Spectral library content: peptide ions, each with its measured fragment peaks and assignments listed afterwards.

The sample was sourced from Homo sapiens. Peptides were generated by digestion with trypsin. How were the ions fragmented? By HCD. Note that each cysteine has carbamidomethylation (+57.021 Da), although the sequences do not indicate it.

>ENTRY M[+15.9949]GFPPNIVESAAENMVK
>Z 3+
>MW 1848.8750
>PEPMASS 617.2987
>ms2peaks
• 129.103	0.46 [y1-H2O]
• 130.086	0.36 [y1-NH3]
• 136.076	0.76
• 141.066	0.08 [b2-CH4SO]
• 143.118	0.27
• 147.113	0.62 [y1]
• 157.134	0.21
• 159.077	0.15
• 169.098	0.16
• 169.133	0.08
• 171.113	0.14
• 173.129	0.15
• 175.119	0.36
• 183.150	0.17
• 185.129	0.21
• 185.165	0.26
• 187.072	0.17
• 187.145	0.16
• 197.128	0.19
• 199.071	0.17
• 199.181	0.20
• 201.087	0.14
• 201.124	0.35
• 205.064	0.33 [b2]
• 211.145	0.08
• 212.104	0.26
• 213.160	0.21
• 215.140	0.27
• 229.118	0.21
• 235.108	0.27
• 242.150	0.18
• 244.094	0.15
• 244.165	0.28
• 246.181	0.18 [y2]
• 263.103	0.29
• 298.140	0.16
• 309.156	1.00 [internal PPN]
• 315.130	0.20 [internal AEN]
• 352.132	0.46 [b3]
• 394.245	0.16
• 422.243	0.33 [internal PPNI]
• 442.277	0.29
• 449.186	0.20 [b4]
• 491.265	0.26 [y4]
• 500.281	0.17
• 521.308	0.15 [internal PPNIV]
• 539.333	0.31
• 546.241	0.15 [b5]
• 570.271	0.09
• 596.279	0.09
• 620.311	0.26 [y5]
• 641.308	0.20
• 660.281	0.96 [b6]
• 691.346	0.48 [y6]
• 709.365	0.19 [b7-CH4SO]
• 762.379	0.25 [y7]
• 770.352	0.30
• 773.365	0.71 [b7]
• 849.414	0.49 [y8]
• 858.496	0.08
• 883.429	0.19
• 960.443	0.16 [y9-H2O]
• 978.456	0.55 [y9]
• 1077.530	0.16 [y10]
How sure: 99%